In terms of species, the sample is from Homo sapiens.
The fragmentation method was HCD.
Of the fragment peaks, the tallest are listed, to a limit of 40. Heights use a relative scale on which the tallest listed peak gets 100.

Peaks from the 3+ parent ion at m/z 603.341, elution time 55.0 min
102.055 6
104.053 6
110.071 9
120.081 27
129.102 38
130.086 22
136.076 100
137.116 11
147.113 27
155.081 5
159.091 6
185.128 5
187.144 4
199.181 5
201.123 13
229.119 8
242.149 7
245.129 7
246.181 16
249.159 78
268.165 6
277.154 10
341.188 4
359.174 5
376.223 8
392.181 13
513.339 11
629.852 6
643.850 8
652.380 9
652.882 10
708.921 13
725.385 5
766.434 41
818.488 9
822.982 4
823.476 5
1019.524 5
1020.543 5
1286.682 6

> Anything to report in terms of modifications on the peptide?
The answer is no.

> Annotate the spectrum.
147.113 y1, 246.181 y2, 513.339 y5, 652.380 y11^2, 708.921 y12^2, 766.434 y13^2, 822.982 y14^2, 277.154 b2, 392.181 b3, 725.385 b12^2, 129.102 y1-18, 130.086 y1-17, 249.159 a2, 155.081 PG internal, 201.123 ID-28 internal, 229.119 ID internal, 245.129 PF internal, 268.165 PGL internal, 120.081 imm(F), 136.076 imm(Y), 652.882 y11^2 isotope

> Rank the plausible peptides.
1) YIDLKDRPFFPGLVK, probability 99%

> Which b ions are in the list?
b2, b3 and b12.

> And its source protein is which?
Putative nucleoside diphosphate kinase (NME2P1, O60361), residues 37 to 51 (shared; other genes: 1).

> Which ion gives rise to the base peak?
m/z 136.076 = imm(Y); the immonium ion of tyrosine.